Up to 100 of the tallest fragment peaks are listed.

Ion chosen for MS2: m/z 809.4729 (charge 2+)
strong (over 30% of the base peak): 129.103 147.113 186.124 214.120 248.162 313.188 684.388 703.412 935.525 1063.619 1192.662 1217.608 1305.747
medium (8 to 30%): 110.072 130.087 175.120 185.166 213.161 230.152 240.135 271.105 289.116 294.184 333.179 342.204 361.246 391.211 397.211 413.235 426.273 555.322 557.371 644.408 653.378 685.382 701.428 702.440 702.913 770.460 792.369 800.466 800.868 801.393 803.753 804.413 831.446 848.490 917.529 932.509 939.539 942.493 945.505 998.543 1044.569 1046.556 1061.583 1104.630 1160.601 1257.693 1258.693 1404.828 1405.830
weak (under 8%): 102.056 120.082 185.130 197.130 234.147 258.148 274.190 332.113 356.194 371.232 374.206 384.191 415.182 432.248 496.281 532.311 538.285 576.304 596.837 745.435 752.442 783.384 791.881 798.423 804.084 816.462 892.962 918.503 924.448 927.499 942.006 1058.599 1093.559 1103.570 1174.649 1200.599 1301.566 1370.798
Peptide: NVVIEKSFGSPVITK
Reliability: high, 99%
Also possible: none in contention
Modifications: none; Formula: C74H124N18O22; Mass error: +10.8 ppm; Share of listed intensity explained: 65%; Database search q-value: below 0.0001; Organism: Nitratidesulfovibrio vulgaris; Measured neutral mass: 1616.931 Da
Ion assignments: 102.056 imm E | 120.082 imm F | 129.103 y1-H2O+ | 130.087 y1-NH3+ | 147.113 y1+ | 185.166 internal-VI-CO | 186.124 a2+ | 197.130 internal-PV | 213.161 internal-VI | 214.120 b2+ | 230.152 y2-H2O+ | 240.135 internal-EK-H2O | 248.162 y2+ | 258.148 internal-EK | 313.188 b3+ | 342.204 internal-VIE | 361.246 y3+ | 371.232 internal-IEK | 426.273 b4+ | 532.311 y10++ | 538.285 b5-NH3+ | 555.322 b5+ | 557.371 y5+ | 596.837 y11++ | 644.408 y6+ | 653.378 y12++ | 684.388 y7-NH3+ | 701.428 y7+ | 702.913 y13++ | 703.412 y13++ M+1 | 752.442 y14++ | 800.466 prec-H2O++ | 848.490 y8+ | 918.503 y9-NH3+ | 935.525 y9+ | 1063.619 y10+ | 1174.649 y11-H2O+ | 1192.662 y11+ | 1257.693 b12+ | 1258.693 b12+ M+1 | 1305.747 y12+ | 1404.828 y13+ | 1405.830 y13+ M+1

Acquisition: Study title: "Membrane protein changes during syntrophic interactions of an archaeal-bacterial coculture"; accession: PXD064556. Species in the dataset: Nitratidesulfovibrio vulgaris str. Hildenborough and Methanococcus maripaludis S2. Experimental condition: material: whole cells; medium: CCMA medium, anaerobic, 37 °C; time: stationary phase. The proteins underwent trypsin digestion. Fragment spectra were generated by HCD and measured on Orbitrap Exploris 480.